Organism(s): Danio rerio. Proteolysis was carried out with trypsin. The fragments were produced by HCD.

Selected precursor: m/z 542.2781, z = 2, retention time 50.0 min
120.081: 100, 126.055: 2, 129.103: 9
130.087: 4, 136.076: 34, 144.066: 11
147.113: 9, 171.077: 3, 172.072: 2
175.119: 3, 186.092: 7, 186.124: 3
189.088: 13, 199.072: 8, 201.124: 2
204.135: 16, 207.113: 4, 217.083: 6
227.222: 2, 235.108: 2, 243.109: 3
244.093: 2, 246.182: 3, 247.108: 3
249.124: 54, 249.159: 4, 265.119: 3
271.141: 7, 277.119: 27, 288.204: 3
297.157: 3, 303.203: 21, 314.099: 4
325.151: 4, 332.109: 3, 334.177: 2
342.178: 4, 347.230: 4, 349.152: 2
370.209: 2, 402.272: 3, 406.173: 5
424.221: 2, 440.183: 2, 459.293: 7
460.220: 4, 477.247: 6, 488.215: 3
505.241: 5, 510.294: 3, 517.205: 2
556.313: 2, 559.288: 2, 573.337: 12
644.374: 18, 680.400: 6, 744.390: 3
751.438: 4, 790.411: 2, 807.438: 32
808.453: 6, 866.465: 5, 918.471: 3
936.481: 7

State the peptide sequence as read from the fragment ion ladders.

Precursor neutral mass is 1082.542 Da (m/z 542.2781, charge state 2+).

Take water plus a proton (19.018) as the start and read the y series from the C-terminus:
y1 147.113: +128.095 = K
y2 204.135: +57.022 = G
y3 303.203: +99.068 = V
y4 402.272: +99.069 = V
y5 459.293: +57.021 = G
y6 573.337: +114.044 = N
y7 644.374: +71.037 = A
y8 807.438: +163.064 = Y
y9 936.481: +129.043 = E
Mass difference, last y ion to MH+: 147.07 = F

b series, reading in from the N-terminus, initial value a proton (1.007):
b2 277.119: +276.112 = possibly E + F
b3 440.183: +163.064 = Y

matched_peptide = FEYANGVVGK; calculated_mass = 1082.540 Da.

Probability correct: 99%
Fragment ions:
120.08  Imm-F
129.10  y(1)-H2O
130.09  y(1)-NH3
136.08  Imm-Y
147.11  y(1)
172.07  int NG
186.12  y(2)-H2O
204.14  y(2)
207.11  int YA-CO
235.11  int YA
243.11  int ANG
249.12  a(2)
271.14  int NGV
277.12  b(2)
303.20  y(3)
342.18  int ANGV
349.15  int YAN
370.21  int NGVV
402.27  y(4)
406.17  int YANG
440.18  b(3)
459.29  y(5)
556.31  y(6)-NH3
573.34  y(6)
644.37  y(7)
790.41  y(8)-NH3
807.44  y(8)
918.47  y(9)-H2O
936.48  y(9)
Likely co-fragmented peptide: DTDAGLYTVK/2 at m/z 541.77, with b(2) 217.08, y(2) 246.18, b(3) 332.11, y(3) 347.23, y(4) 510.29, y(6) 680.40, y(7) 751.44, y(8) 866.47